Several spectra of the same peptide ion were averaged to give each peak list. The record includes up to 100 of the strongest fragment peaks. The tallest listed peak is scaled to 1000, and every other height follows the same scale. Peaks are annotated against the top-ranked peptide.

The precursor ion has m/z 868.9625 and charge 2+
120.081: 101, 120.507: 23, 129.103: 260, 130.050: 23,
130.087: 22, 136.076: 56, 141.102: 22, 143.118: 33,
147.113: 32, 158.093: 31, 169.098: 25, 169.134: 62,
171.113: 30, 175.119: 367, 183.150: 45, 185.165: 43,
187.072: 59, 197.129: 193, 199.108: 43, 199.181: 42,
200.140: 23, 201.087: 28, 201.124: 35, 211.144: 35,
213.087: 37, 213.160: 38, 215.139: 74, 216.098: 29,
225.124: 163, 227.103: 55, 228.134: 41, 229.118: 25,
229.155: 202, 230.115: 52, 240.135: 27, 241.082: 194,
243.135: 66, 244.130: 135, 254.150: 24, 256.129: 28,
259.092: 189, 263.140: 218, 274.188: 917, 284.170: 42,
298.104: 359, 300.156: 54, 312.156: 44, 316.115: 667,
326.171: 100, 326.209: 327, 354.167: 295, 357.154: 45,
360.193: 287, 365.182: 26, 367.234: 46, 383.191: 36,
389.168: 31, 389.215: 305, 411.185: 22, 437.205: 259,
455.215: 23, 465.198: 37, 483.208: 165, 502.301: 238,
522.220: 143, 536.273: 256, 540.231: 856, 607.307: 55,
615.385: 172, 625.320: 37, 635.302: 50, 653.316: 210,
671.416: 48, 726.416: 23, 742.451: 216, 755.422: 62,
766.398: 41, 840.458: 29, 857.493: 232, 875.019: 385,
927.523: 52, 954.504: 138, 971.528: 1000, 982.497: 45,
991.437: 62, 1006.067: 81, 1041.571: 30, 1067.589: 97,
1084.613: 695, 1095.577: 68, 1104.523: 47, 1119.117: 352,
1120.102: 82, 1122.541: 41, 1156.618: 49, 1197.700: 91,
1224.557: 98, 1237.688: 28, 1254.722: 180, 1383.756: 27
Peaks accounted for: 971.528 is y8, 274.188 is y2, 540.231 is b5, 1084.613 is y9, 316.115 is int EEG, 175.119 is y1, 298.104 is int EEG-H2O, 389.215 is y3, 354.167 is b3, 502.301 is y4, 857.493 is y7, 653.316 is b6, 241.082 is int EE-H2O, 197.129 is a2, 259.092 is int EE, 1254.722 is y11, 615.385 is y5, 483.208 is b4, 225.124 is b2, 522.220 is b5-H2O, 954.504 is y8-NH3, 326.171 is a3, 1067.589 is y9-NH3, 1197.700 is y10, 215.139 is int IE-CO, 243.135 is int IE, 187.072 is int EG, 300.156 is int EGL, 635.302 is b6-H2O, 357.154 is int NNQ, 766.398 is b7, 228.134 is int IN, 1122.541 is b10, 625.320 is a6, 465.198 is b4-H2O, 201.124 is int LD-CO, 143.118 is int GL-CO, 158.093 is y1-NH3, 171.113 is int GL, 840.458 is y7-NH3, 1237.688 is y11-NH3, 1383.756 is y12, 229.118 is int LD, 455.215 is a4, 726.416 is y6-NH3, 200.140 is int IN-CO
Possible identities: {"E(pyro)IEEGLINNQILDVR": 0.99}
Mods: cyclisation to pyroglutamate on E1; Molecular formula: C75H125N21O26; Share of listed intensity explained: 65%; Bond coverage: 12 of 14; Source protein: DNA-directed RNA polymerase subunit omega (rpoZ, P0A800); Organism: Escherichia coli; Order not fixed by the main ion series: E1-I2, N9-Q10

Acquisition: The analysed material came from Escherichia coli. The spectra were recorded with HCD fragmentation.